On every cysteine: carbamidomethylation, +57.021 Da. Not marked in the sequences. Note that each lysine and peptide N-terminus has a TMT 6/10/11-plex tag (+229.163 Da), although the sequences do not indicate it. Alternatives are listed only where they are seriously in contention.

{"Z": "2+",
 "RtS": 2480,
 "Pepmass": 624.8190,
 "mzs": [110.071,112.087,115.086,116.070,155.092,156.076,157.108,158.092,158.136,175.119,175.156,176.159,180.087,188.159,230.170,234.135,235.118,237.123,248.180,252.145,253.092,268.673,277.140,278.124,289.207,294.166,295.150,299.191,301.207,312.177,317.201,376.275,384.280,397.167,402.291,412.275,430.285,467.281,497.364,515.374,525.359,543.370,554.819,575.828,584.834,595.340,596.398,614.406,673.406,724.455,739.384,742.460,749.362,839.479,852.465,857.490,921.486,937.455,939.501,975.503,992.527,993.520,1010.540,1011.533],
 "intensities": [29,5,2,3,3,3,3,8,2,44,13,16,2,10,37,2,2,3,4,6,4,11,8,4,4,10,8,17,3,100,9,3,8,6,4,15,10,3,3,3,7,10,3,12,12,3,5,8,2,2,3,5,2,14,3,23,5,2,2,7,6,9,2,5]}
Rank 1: S[+79.9663]LIAQDHR
Match confidence: 99%
Modifications: phosphorylation on S1 | Molecular formula: C47[13C]4H87N15[15N]O18P | Calculated monoisotopic mass: 1247.6226 Da | Bonds covered: 4 of 7 | Source protein: Rho guanine nucleotide exchange factor 10 (ARHGEF10, O15013) | Protein positions: 379-386
Peak labels: 110.071 is Imm-H, 112.087 is Imm-R-NH3, 157.108 is y1-H2O, 158.092 is y1-NH3, 175.119 is y1, 230.170 is tag ion, 253.092 is DH internal, 294.166 is y2-H2O, 295.150 is y2-NH3, 312.177 is y2, 397.167 is b1, 412.275 is b2-H3PO4, 525.359 is b3-H3PO4, 575.828 is precursor-H3PO4²⁺, 595.340 is a3, 596.398 is b4-H3PO4, 724.455 is b5-H3PO4, 739.384 is y6, 839.479 is b6-H3PO4, 852.465 is y7, 937.455 is b6

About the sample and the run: Source species: Homo sapiens. The digesting enzyme was trypsin. Measured on Q Exactive.